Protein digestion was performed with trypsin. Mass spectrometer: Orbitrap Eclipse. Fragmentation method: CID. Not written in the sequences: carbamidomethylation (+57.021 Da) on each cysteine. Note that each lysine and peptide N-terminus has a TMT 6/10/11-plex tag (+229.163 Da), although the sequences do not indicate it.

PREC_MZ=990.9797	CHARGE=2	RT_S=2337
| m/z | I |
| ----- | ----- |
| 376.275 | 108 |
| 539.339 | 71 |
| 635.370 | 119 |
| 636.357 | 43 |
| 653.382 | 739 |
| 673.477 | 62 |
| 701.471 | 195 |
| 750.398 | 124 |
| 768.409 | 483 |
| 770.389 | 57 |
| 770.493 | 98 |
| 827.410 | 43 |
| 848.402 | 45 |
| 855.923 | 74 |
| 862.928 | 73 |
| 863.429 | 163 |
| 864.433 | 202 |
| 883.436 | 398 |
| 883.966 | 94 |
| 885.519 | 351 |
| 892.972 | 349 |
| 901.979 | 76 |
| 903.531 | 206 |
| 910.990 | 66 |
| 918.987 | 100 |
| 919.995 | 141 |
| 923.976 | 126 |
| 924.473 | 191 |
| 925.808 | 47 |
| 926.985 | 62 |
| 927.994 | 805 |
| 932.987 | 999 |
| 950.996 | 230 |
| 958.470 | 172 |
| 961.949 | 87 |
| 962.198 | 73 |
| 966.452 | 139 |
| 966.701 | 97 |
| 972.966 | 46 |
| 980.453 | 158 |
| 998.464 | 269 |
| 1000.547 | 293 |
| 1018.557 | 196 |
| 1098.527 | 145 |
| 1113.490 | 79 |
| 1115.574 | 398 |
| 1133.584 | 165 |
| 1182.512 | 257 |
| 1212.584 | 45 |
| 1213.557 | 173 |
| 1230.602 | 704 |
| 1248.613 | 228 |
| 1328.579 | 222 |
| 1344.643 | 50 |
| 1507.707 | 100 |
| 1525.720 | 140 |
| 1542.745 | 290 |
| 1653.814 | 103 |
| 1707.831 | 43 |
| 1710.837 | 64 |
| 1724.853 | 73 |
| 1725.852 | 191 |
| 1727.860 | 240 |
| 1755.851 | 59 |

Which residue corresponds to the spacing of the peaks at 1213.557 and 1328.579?
The gap is 115.022, which matches aspartate (D), residue mass 115.027.

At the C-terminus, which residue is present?
Lysine, K.

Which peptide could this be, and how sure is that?
NKS[Phospho]DDDDNYK (99%)

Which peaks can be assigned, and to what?
y1 376.275; y2 539.339; y3-H2O 635.370; y3-NH3 636.357; y3 653.382; a2 673.477; b2 701.471; y4-H2O 750.398; y4 768.409; y9-H3PO4^2 770.389; b3-H3PO4 770.493; y5 883.436; b4-H3PO4 885.519; y6-H2O 980.453; y6 998.464; b5-H3PO4 1000.547; b5 1098.527; y7 1113.490; b6-H3PO4 1115.574; y8-H3PO4 1182.512; b6 1213.557; b7-H3PO4 1230.602; b7 1328.579; b8-H3PO4 1344.643; b9-H3PO4 1507.707

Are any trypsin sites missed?
1 missed: after K2.

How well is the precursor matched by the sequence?
Calculated m/z 990.9796 implies an error of +0.1 ppm.

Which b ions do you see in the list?
b2, b5, b6 and b7.

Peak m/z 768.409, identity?
The identity of the m/z 768.409 peak is y4: the last 4 residues (DNYK), charge 1+.